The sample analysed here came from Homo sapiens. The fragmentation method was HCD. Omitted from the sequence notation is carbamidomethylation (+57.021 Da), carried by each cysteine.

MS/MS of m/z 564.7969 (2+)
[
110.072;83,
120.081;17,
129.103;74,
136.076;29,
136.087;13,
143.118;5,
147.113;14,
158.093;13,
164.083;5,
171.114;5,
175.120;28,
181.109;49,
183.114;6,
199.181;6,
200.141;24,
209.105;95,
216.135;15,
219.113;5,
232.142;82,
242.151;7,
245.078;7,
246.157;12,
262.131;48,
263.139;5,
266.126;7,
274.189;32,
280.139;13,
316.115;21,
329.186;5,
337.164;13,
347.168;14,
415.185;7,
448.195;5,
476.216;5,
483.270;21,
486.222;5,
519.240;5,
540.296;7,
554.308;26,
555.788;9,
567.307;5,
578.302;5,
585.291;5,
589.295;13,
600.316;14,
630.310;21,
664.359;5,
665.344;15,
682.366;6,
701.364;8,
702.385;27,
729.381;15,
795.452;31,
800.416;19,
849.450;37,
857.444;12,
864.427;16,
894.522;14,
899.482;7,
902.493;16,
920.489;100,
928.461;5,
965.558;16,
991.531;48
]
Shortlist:
1. HAAFLLEDGR: 99%
Modified residues: none; Elemental formula: C50H77N15O15; Theoretical neutral mass: 1127.5724 Da; Error: +6.1 ppm; Bond coverage: 9 of 9; From protein: E3 ubiquitin-protein ligase UBR5 (UBR5, O95071); Position in protein: 57-66; Species: Homo sapiens; Order taken from the database: none
Labelled peaks: 175.120: y1; 232.142: y2; 347.168: y3; 476.216: y4; 589.295: y5; 702.385: y6; 849.450: y7; 920.489: y8; 991.531: y9; 209.105: b2; 280.139: b3; 540.296: b5; 158.093: y1-NH3; 902.493: y8-H2O; 262.131: b3-H2O; 181.109: a2; 555.788: prec-H2O++; 219.113: int AF; 245.078: int ED; 415.185: int LEDG; 110.072: imm. H; 120.081: imm. F